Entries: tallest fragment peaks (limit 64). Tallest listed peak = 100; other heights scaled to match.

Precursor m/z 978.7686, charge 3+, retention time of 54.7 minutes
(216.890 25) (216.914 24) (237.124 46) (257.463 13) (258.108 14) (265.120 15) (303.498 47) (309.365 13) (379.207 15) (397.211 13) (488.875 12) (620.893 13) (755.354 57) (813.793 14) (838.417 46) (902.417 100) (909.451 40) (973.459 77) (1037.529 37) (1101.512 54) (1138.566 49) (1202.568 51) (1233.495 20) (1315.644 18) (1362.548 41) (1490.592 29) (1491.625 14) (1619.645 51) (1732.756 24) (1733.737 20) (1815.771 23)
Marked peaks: 379.207 is y3 +GFR, 755.354 is y6 +TQM(ox), 902.417 is y7 +F, 973.459 is y8 +A, 1101.512 is y9 +Q, 1202.568 is y10 +T, 1315.644 is y11 +L, 265.120 is b2 +TY, 1233.495 is b11, 1362.548 is b12 +E, 1490.592 is b13 +Q, 1619.645 is b14 +E, 1732.756 is b15 +L, 838.417 is y7-CH4SO, 909.451 is y8-CH4SO, 1138.566 is y10-CH4SO, 1815.771 is b16-H2O, 237.124 is a2, 258.108 is internal EQ
Candidates:
1) TYDQDSSGHIEEQELTQAFTQM(ox)GFR (prob. 0.90)
Molecular formula: C124H184N34O47S
Error: +2.2 ppm
Explained intensity: 76%
Backbone bonds with an ion: 11 of 24
Source protein: GH27120p (Pef, Q7K2L7)
Organism: Drosophila melanogaster
Precursor neutral mass: 2933.284 Da
Residues the ladder does not order: T1-Y2, D3-E11, T20-M22, G23-R25

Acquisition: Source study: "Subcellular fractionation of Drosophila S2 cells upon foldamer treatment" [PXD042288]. The material is from Drosophila melanogaster. Cells were separated with a subcellular protein fractionation kit with an adapted MNase step, then digested by iST with SP3. Peptides were run on nanoLC C18 with a 50-min gradient and DDA on a Q Exactive HF or Orbitrap Exploris 480. Proteins were subjected to digestion with trypsin. Instrument: Q Exactive HF (fragmentation by HCD).